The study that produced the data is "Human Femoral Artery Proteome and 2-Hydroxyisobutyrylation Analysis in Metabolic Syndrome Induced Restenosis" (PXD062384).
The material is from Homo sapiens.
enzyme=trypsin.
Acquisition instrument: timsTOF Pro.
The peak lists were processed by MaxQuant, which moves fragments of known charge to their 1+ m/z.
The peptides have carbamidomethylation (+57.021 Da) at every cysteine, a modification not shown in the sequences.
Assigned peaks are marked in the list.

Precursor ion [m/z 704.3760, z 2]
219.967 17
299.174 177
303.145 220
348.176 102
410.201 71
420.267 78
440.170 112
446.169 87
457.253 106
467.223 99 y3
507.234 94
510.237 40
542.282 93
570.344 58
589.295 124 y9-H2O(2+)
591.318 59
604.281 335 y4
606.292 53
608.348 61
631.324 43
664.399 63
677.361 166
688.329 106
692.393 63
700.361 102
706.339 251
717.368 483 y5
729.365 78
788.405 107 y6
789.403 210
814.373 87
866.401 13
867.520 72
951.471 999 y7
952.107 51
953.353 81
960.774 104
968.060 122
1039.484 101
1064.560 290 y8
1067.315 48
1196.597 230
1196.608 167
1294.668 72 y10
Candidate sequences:
1) LVMLYALHYER, probability 99%
PTMs: none; Intensity explained: 41%; Organism: Homo sapiens; Measured neutral mass: 1406.737 Da; Residues the ladder does not order: V2-M3, Y9-R11